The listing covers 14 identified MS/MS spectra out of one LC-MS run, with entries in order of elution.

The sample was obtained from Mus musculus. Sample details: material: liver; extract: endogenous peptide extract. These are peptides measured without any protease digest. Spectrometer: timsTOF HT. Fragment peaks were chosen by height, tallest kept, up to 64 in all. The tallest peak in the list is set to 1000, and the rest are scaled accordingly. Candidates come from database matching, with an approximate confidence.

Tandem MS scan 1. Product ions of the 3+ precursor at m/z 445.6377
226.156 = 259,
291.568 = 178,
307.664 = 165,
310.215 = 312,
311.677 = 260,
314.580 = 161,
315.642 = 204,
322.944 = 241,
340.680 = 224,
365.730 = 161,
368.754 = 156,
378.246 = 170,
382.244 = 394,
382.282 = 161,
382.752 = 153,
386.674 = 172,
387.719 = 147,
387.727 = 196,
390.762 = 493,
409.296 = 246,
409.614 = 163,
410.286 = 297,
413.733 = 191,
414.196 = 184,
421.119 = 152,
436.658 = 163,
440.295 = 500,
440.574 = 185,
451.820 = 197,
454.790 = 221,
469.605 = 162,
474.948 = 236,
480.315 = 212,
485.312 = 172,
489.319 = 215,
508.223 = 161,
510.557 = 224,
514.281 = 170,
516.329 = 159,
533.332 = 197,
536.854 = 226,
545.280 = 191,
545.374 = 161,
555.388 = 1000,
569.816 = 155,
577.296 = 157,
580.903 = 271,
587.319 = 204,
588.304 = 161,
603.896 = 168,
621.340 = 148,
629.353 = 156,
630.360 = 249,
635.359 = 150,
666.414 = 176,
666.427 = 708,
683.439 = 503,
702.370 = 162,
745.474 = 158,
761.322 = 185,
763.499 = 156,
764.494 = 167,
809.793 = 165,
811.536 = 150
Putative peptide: KGKLPKQPVIVK
Conf.: probable
Could also be: nothing close
Calculated monoisotopic mass: 1333.8809 Da | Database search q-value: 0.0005 | Order not shown by the fragments: G2-P5, P8-K12
Fragment assignments:
- y5, 555.388
- y6, 683.439
- b7++, 390.762
- b7-NH3++, 382.244
- b4-H2O, 409.296
- b10-NH3++, 536.854
- b9-NH3++, 480.315
- y6-NH3, 666.414
- y11++, 603.896
- y7, 811.536

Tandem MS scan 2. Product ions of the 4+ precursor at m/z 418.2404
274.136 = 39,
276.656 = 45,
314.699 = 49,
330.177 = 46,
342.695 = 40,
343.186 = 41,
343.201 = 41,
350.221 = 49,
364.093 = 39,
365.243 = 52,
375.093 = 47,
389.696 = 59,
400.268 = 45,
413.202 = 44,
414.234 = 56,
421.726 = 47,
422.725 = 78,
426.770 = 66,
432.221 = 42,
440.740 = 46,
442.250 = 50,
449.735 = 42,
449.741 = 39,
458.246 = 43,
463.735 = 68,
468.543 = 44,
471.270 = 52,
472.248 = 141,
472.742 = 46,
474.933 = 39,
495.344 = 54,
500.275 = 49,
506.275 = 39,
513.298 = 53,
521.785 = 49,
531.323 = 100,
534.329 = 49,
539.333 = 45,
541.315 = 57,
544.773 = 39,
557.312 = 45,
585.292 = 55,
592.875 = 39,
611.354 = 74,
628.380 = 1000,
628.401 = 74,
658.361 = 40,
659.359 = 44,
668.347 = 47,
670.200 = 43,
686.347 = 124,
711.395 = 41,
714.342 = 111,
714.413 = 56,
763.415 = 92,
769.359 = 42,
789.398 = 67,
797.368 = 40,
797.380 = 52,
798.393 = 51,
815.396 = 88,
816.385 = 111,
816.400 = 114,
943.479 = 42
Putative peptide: KEGIREETVPLRKD
Conf.: probable
Could also be: nothing close
Calculated monoisotopic mass: 1668.9159 Da | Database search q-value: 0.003 | Order not shown by the fragments: K1-E7, L11-D14
Fragment assignments:
- y5, 628.380
- b8++, 472.248
- y4, 531.323
- y5-NH3, 611.354
- b8-NH3++, 463.735
- PLRK internal, 495.344
- y5++, 314.699
- b9++, 521.785
- b7++, 421.726
- prec+++, 557.312
- b7-NH3++, 413.202
- b8, 943.479

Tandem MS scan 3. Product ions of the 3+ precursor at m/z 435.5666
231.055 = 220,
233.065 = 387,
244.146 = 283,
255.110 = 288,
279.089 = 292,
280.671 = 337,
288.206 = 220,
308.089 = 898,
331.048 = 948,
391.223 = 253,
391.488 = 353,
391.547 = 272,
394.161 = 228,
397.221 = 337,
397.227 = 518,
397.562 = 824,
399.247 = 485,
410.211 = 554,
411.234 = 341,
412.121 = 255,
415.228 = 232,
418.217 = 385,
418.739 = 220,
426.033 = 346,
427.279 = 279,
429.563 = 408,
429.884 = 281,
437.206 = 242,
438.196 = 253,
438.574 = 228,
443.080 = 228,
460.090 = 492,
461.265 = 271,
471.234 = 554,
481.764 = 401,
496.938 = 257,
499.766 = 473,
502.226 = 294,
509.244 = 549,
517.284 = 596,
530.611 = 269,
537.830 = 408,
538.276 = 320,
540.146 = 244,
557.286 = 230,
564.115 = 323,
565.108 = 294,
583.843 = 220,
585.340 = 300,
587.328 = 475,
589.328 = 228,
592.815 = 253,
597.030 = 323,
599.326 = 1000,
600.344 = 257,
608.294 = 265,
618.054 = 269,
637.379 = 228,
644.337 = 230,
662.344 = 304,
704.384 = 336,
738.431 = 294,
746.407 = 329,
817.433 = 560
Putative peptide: DRAQAFGDRIR
Conf.: probable
Could also be: nothing close
Calculated monoisotopic mass: 1303.6745 Da | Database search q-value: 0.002 | Order not shown by the fragments: A5-R9, I10-R11
Fragment assignments:
- y5-NH3, 599.326
- y9++, 517.284
- y7-NH3, 817.433
- b4, 471.234
- b9++, 509.244
- y10+++, 397.227
- prec-H2O+++, 429.563
- y8++, 481.764
- y6-NH3, 746.407
- b2-NH3, 255.110
- a2, 244.146
- y3-NH3, 427.279
- b10-NH3++, 557.286
- y2, 288.206

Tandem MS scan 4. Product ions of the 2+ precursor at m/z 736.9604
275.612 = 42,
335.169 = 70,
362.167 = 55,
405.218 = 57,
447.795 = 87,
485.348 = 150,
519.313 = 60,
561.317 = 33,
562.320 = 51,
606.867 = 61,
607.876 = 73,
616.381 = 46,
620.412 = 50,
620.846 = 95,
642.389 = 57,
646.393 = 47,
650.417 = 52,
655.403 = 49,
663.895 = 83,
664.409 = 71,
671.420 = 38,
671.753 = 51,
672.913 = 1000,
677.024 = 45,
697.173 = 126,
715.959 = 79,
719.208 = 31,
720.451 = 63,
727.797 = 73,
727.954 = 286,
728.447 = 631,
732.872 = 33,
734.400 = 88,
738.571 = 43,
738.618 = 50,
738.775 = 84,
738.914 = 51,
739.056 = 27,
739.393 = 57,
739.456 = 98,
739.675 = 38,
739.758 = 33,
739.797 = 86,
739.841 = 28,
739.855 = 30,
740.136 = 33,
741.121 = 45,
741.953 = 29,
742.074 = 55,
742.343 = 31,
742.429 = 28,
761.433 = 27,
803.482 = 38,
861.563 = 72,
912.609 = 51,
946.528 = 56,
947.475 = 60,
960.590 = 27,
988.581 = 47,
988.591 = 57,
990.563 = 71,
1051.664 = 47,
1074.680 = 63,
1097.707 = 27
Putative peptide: AYVARLSARPKIK
Conf.: probable
Could also be: nothing close
Calculated monoisotopic mass: 1471.8987 Da | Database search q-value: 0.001 | Order not shown by the fragments: A1-A4, L6-S7, A8-R9, P10-I12
Fragment assignments:
- prec-NH3++, 728.447
- prec-H2O++, 727.954
- y4, 485.348
- y8-H2O++, 447.795
- b12++, 663.895
- b4, 405.218
- y8, 912.609
- b12-NH3++, 655.403
- b9, 988.581
- y9-NH3, 1051.664
- b5, 561.317
- b7, 761.433

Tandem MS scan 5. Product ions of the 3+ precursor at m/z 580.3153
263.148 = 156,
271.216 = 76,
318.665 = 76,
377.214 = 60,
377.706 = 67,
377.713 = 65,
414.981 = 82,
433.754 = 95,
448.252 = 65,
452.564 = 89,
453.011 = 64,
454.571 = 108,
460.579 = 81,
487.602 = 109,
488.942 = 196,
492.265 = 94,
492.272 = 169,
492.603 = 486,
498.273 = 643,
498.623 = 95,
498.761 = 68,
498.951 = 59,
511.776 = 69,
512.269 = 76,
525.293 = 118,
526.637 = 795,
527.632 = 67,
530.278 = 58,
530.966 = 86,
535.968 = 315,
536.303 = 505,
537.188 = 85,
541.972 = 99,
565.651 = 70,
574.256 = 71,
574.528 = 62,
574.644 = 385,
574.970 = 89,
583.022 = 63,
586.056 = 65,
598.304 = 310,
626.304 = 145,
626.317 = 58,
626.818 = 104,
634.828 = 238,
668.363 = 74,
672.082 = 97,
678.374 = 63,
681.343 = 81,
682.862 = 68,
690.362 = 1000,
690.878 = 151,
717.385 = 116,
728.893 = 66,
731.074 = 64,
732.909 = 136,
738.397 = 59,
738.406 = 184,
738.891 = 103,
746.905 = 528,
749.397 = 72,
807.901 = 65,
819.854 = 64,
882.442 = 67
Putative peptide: RRPDQQLQGDGKLID
Conf.: probable
Could also be: nothing close
Calculated monoisotopic mass: 1737.9122 Da | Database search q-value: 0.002 | Order not shown by the fragments: R1-D4, Q5-Q8, G9-G11, I14-D15
Fragment assignments:
- b12++, 690.362
- QQLQ internal, 498.273
- b13++, 746.905
- prec-NH3+++, 574.644
- b4++, 263.148
- b4, 525.293
- y7, 717.385
- b5-NH3++, 318.665
- b8++, 511.776
- b13-NH3++, 738.397
- b11++, 626.317

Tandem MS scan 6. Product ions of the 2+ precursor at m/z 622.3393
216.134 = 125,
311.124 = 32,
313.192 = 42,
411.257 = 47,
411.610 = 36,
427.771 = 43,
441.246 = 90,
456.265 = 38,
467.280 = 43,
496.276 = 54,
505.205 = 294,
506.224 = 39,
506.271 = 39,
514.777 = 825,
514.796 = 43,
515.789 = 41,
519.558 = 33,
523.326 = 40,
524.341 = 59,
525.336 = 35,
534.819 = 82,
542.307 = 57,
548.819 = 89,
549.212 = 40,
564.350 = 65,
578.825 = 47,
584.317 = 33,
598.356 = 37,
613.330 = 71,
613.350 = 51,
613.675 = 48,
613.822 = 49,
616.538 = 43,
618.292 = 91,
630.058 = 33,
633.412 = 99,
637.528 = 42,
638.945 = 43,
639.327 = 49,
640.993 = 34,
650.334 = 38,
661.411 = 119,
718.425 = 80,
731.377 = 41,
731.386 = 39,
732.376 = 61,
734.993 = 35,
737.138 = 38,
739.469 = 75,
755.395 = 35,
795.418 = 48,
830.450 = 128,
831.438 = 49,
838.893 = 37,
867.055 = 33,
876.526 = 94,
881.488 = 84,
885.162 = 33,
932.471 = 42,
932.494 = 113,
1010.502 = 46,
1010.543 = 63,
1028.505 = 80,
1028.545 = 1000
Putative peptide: SKPTVILHGYE
Conf.: confident
Could also be: nothing close
Calculated monoisotopic mass: 1242.6608 Da | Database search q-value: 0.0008 | Order not shown by the fragments: none
Fragment assignments:
- y9, 1028.545
- y9++, 514.777
- y4, 505.205
- y7, 830.450
- b2, 216.134
- PTVILH internal, 661.411
- b8, 876.526
- y5, 618.292
- b10++, 548.819
- b7, 739.469
- prec-H2O++, 613.330
- y9-H2O, 1010.543
- b5-NH3, 496.276
- prec-NH3++, 613.822
- y10++, 578.825
- b9++, 467.280
- b3, 313.192
- y6, 731.377
- y2, 311.124

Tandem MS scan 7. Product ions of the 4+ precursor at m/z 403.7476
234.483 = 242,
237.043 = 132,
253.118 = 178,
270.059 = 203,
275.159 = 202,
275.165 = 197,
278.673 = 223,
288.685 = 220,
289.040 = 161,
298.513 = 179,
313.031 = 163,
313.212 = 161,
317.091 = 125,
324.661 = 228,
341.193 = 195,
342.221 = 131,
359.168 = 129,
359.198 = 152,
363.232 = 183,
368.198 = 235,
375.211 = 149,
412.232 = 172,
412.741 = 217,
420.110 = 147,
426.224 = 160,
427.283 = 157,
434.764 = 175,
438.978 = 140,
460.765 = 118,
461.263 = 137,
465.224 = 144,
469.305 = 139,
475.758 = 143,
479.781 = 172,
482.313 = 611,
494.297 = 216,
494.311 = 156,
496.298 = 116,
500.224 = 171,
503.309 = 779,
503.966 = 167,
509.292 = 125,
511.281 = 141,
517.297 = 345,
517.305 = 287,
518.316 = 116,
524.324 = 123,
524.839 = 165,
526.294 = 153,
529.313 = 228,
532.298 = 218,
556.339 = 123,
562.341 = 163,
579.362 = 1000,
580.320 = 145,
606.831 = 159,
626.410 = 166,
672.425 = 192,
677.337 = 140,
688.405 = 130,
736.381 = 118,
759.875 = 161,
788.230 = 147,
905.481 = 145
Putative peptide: RRERGAPPLPPIPR
Conf.: probable
Could also be: nothing close
Calculated monoisotopic mass: 1610.9481 Da | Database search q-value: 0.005 | Order not shown by the fragments: E3-P7, P11-R14
Fragment assignments:
- y5, 579.362
- y4, 482.313
- b9++, 517.305
- b7+++, 275.159
- b7++, 412.232
- y5-NH3, 562.341
- b2, 313.212
- b8++ 13C, 461.263
- b8++, 460.765

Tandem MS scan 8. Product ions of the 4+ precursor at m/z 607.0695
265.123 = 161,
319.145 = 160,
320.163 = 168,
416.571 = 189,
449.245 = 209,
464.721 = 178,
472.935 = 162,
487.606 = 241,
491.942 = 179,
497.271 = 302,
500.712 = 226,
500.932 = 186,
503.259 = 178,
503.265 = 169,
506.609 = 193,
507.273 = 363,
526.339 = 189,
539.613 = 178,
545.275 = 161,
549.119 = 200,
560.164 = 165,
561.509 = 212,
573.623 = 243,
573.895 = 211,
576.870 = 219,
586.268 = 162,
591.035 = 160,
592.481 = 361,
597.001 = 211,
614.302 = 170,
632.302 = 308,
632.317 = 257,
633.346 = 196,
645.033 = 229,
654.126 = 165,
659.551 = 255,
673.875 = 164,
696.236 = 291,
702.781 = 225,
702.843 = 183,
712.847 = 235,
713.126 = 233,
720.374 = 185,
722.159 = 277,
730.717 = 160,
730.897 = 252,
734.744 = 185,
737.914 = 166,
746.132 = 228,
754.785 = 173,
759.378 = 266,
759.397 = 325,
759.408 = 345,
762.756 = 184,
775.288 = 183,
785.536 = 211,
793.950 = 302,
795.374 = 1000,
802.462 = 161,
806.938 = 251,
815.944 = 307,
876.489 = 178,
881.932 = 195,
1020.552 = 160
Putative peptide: HPKTKAFIAHGGTNGIYEAIYH
Conf.: probable
Could also be: nothing close
Calculated monoisotopic mass: 2424.2339 Da | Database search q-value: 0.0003 | Order not shown by the fragments: H1-A6, F7-T13, A19-I20, Y21-H22
Fragment assignments:
- y6, 795.374
- b15++, 759.397
- y5, 632.302
- b16++, 815.944
- b14++, 730.897
- b16-H2O++, 806.938
- b14+++, 487.606
- y16++, 881.932
- b15+++, 506.609
- PKTKA internal, 526.339
- y4, 503.259
- y5-H2O, 614.302
- b13++, 673.875
- y2, 319.145

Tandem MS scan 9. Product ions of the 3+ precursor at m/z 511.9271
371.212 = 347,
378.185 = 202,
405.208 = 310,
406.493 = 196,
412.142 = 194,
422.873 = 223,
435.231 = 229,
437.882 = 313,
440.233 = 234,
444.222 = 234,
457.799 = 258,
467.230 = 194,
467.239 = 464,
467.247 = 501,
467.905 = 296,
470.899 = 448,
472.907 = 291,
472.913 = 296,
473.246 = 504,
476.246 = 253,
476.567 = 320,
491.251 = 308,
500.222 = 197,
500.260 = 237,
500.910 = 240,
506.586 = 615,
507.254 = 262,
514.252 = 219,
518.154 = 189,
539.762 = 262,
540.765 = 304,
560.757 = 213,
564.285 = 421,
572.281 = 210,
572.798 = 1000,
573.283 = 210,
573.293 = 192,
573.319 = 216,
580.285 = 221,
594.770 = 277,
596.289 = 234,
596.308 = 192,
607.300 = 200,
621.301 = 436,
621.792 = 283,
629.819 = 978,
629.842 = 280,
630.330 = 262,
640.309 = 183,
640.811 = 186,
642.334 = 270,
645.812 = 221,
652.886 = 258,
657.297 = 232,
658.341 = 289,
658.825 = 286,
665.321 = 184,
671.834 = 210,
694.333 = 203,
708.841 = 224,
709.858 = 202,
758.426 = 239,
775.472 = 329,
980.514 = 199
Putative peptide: VHGYKGVQFQNWA
Conf.: probable
Could also be: nothing close
Calculated monoisotopic mass: 1532.7524 Da | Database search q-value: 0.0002 | Order not shown by the fragments: V1-G6, V7-Q8, F9-Q10, W12-A13
Fragment assignments:
- b10++, 572.798
- b11++, 629.819
- b11-NH3++, 621.301
- b10-NH3++, 564.285
- b6, 642.334
- b9-NH3++, 500.260
- b8++, 435.231
- y4-H2O, 500.222
- y11-NH3++, 640.811

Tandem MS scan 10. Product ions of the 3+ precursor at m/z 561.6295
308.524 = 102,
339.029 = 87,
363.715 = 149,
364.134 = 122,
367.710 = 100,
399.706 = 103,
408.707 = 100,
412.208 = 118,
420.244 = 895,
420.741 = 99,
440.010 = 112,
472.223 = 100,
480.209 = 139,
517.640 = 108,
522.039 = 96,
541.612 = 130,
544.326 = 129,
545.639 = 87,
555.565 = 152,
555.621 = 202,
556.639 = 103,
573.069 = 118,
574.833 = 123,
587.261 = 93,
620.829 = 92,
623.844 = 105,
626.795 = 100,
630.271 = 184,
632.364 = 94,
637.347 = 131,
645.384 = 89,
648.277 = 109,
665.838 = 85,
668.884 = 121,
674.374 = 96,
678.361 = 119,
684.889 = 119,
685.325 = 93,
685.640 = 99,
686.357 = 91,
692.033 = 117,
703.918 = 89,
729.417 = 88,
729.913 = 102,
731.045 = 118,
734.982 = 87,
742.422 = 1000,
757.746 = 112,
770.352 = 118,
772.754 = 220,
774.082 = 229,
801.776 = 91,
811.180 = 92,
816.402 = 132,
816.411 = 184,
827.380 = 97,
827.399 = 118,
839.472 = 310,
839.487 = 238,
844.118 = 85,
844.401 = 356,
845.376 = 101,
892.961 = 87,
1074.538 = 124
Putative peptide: EKWM[Oxidation]GPVPPTANARL
Conf.: probable
Could also be: nothing close
Calculated monoisotopic mass: 1681.8610 Da | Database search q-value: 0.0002 | Order not shown by the fragments: E1-G5, P6-V7, P9-T10, A11-L15
Fragment assignments:
- y7, 742.422
- y8++, 420.244
- b7, 844.401
- y8, 839.472
- prec-H2O+++, 555.621
- b5-H2O, 630.271
- a7, 816.411
- y5, 544.326
- b5, 648.277
- b7-NH3, 827.380

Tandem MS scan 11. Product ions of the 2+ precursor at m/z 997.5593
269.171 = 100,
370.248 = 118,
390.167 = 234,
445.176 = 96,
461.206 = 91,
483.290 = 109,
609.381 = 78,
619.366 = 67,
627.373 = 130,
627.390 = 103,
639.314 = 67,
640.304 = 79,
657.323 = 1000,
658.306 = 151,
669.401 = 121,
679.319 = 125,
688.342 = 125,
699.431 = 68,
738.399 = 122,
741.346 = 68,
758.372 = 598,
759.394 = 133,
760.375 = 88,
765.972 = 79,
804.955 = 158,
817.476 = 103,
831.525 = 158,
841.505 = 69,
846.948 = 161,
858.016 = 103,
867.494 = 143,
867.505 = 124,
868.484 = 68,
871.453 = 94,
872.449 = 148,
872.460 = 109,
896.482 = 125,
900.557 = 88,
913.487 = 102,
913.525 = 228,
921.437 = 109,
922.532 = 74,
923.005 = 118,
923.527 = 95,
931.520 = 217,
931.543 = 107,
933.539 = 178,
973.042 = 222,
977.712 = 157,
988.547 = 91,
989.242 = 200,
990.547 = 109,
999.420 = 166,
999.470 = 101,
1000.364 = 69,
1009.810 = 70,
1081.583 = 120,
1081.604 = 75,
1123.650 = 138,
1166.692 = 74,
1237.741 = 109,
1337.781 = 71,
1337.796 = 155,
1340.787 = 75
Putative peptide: KIQASVATNPIITPVAQEN
Conf.: confident
Could also be: nothing close
Calculated monoisotopic mass: 1993.0844 Da | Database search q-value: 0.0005 | Order not shown by the fragments: K1-Q3, A4-V6, A7-N9, P10-I11, P14-V15, Q17-E18
Fragment assignments:
- y6, 657.323
- y7, 758.372
- y3, 390.167
- b9, 913.525
- b18++, 931.520
- b11, 1123.650
- b9-NH3, 896.482
- b13++, 669.401
- y10, 1081.583
- b3, 370.248
- b18-NH3++, 923.005
- b6, 627.390
- b17-H2O++, 858.016
- y8, 871.453
- y4, 461.206
- prec-H2O++, 988.547
- y6-NH3, 640.304
- b6-H2O, 609.381
- b18-H2O++, 922.532
- b13, 1337.781
- y7-NH3, 741.346
- y6-H2O, 639.314

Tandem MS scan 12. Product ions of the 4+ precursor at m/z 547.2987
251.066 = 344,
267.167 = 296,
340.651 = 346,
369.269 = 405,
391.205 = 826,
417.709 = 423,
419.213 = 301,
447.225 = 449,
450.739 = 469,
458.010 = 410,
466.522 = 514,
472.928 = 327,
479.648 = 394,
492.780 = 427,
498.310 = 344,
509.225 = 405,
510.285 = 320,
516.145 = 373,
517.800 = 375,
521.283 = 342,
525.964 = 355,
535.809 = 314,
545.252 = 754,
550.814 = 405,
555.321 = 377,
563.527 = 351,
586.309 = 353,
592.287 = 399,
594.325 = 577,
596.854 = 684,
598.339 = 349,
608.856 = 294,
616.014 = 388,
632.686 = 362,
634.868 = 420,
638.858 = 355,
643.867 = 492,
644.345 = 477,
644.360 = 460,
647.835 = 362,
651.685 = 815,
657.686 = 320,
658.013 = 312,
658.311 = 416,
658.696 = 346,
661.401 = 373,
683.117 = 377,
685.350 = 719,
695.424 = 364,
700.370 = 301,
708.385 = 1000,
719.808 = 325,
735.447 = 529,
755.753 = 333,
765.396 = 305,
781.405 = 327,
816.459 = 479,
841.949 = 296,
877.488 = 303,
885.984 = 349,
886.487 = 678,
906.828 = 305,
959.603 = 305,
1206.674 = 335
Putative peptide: SKEAEILEVLRHPKDWVH
Conf.: confident
Could also be: nothing close
Calculated monoisotopic mass: 2185.1644 Da | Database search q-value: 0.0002 | Order not shown by the fragments: S1-K2, E3-A4, L10-R11, P13-H18
Fragment assignments:
- y11++, 708.385
- y6++, 391.205
- b5, 545.252
- y14++ 13C, 886.487
- y9++, 594.325
- y10++, 643.867
- b8++, 450.739
- b11++, 634.868
- y14++, 885.984
- y6, 781.405
- y12+++, 510.285
- y16+++, 657.686
- y14-NH3++, 877.488

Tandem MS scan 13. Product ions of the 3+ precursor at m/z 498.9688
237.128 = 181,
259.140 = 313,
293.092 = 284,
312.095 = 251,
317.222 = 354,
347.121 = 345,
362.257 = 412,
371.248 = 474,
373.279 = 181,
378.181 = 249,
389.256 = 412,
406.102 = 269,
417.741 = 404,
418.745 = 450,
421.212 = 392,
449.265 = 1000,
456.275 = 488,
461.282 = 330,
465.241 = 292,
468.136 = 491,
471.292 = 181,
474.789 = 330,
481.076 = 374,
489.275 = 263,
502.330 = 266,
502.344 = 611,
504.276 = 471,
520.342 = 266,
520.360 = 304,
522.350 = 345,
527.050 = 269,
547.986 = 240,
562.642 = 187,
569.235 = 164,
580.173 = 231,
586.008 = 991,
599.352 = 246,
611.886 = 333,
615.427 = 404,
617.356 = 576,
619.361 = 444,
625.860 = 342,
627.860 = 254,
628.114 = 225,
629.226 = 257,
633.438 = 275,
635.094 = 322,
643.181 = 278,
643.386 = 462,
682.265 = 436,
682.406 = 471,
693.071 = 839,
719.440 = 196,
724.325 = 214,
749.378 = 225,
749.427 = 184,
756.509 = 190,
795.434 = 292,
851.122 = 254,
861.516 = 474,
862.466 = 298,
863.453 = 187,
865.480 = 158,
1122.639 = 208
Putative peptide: [Acetyl]-AKKTYDLLFKLL
Conf.: confident
Could also be: nothing close
Calculated monoisotopic mass: 1493.8858 Da | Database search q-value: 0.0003 | Order not shown by the fragments: A1-T4, Y5-D6
Fragment assignments:
- b10-NH3++, 617.356
- b11++, 682.406
- y5++, 317.222
- b10++, 625.860
- b7, 862.466
- y5, 633.438
- y4, 520.342
- b6, 749.378
- b9, 1122.639
- y3, 373.279
- b4, 471.292

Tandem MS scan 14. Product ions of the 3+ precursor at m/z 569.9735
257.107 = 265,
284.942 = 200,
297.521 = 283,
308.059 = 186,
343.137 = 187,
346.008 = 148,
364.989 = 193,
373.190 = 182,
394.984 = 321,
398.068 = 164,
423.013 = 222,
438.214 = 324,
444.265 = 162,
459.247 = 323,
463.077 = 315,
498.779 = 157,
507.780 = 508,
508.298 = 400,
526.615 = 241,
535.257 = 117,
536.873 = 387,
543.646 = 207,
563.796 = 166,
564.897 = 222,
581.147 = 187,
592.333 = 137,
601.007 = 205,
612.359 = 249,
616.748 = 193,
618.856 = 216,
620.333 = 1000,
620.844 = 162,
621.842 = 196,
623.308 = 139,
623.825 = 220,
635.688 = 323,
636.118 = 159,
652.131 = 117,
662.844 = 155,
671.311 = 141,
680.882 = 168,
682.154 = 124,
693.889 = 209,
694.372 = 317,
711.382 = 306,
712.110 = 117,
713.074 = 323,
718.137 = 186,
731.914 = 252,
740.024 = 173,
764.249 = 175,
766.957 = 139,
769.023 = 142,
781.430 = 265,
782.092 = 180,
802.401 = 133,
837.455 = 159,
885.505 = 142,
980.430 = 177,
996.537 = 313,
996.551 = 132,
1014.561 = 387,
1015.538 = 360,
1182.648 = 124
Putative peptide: EHWVHILVPAGFVFG
Conf.: probable
Could also be: nothing close
Calculated monoisotopic mass: 1706.8933 Da | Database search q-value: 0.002 | Order not shown by the fragments: E1-I6, L7-V8, P9-A10, F12-G15
Fragment assignments:
- b11++, 620.333
- b8++, 507.780
- b8, 1014.561
- b8-H2O, 996.537
- b8-H2O++, 498.779
- b5-H2O, 671.311
- b6, 802.401
- b10, 1182.648